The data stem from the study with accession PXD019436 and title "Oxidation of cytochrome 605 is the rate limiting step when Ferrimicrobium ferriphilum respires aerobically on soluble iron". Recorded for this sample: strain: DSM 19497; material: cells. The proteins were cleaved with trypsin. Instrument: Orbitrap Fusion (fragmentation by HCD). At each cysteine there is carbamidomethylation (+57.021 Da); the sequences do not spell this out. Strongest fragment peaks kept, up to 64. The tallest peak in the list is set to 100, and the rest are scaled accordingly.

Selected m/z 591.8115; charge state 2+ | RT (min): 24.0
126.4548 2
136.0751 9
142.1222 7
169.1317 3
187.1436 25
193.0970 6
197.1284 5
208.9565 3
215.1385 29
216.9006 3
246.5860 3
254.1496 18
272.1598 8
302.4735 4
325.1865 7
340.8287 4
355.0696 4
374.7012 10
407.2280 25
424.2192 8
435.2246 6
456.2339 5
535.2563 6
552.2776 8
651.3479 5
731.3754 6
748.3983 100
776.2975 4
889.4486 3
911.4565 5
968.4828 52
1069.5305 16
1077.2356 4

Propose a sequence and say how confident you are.
LTGYPVQYNK
Confidence in the match: 99%
Not ruled out: nothing close

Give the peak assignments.
136.0751 = imm Y; 187.1436 = a2; 197.1284 = b2-H2O; 215.1385 = b2; 254.1496 = b3-H2O; 272.1598 = b3; 325.1865 = internal PVQ; 374.7012 = y6++; 407.2280 = a4; 424.2192 = y3; 435.2246 = b4; 456.2339 = y7++; 535.2563 = y4-NH3; 552.2776 = y4; 651.3479 = y5; 731.3754 = y6-NH3; 748.3983 = y6; 911.4565 = y7; 968.4828 = y8; 1069.5305 = y9

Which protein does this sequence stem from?
2-isopropylmalate synthase (leuA1, A0A0D8FWY0), residues 275 to 284.

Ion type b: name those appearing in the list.
b2, b3 and b4.